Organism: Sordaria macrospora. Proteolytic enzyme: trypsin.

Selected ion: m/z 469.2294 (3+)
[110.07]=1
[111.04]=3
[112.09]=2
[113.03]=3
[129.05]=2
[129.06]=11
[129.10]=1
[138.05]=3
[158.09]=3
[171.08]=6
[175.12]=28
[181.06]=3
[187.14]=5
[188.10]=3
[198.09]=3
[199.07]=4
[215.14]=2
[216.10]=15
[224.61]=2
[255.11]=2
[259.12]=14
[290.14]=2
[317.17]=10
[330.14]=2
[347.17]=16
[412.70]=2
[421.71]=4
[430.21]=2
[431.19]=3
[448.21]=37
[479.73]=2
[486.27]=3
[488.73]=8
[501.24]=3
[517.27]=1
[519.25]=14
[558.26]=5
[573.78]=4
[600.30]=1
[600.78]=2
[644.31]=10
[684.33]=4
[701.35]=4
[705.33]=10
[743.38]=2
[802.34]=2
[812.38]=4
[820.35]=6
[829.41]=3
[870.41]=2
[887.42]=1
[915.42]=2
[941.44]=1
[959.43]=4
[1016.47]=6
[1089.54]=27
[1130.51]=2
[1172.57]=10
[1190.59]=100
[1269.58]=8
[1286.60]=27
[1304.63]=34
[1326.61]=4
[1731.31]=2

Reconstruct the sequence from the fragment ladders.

The precursor ion at m/z 469.2294 carries charge 3+, so its neutral mass is 1404.666 Da.

Starting from water plus a proton (19.018), the y series reads from the C-terminus:
y1 175.12: +156.10 = R
y2 290.14: +115.02 = D
y3 347.17: +57.03 = G
y4 448.21: +101.04 = T
y5 519.25: +71.04 = A
y6 705.33: +186.08 = W
y7 820.35: +115.02 = D
y9 1089.54: +269.19 = a gap (could be L/I + R, in either order)
y10 1190.59: +101.05 = T
y11 1304.63: +114.04 = N
Last y ion to whole peptide (MH+): 101.04 = T

Starting from a proton (1.007), the b series reads from the N-terminus:
b2 216.10: +215.09 = a gap (could be N + T, or Q + S, in either order)
b 701.35: +485.25 = unidentified residues

Together the steps give TNT[gap 269.19]DWATGDR, with each open stretch written as its mass.

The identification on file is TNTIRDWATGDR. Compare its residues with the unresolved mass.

269.19 = IR (calculated 269.185)
Its calculated mass is 1404.675 Da, and the precursor gives 1404.666.

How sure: fairly confident
Peaks accounted for:
m/z 175.12: y(1)
m/z 290.14: y(2)
m/z 347.17: y(3)
m/z 448.21: y(4)
m/z 224.61: y(4)++
m/z 519.25: y(5)
m/z 705.33: y(6)
m/z 820.35: y(7)
m/z 488.73: y(8)++
m/z 1089.54: y(9)
m/z 1190.59: y(10)
m/z 1304.63: y(11)
m/z 216.10: b(2)
m/z 701.35: b(6)
m/z 158.09: y(1)-NH3
m/z 330.14: y(3)-NH3
m/z 431.19: y(4)-NH3
m/z 501.24: y(5)-H2O
m/z 802.34: y(7)-H2O
m/z 959.43: y(8)-NH3
m/z 479.73: y(8)-H2O++
m/z 1172.57: y(10)-H2O
m/z 1286.60: y(11)-H2O
m/z 644.31: y(11)-NH3++
m/z 198.09: b(2)-H2O
m/z 199.07: b(2)-NH3
m/z 684.33: b(6)-NH3
m/z 870.41: b(7)-NH3
m/z 941.44: b(8)-NH3
m/z 188.10: a(2)
m/z 187.14: internal TI-CO
m/z 215.14: internal TI
m/z 486.27: internal TIRD
m/z 112.09: imm R-NH3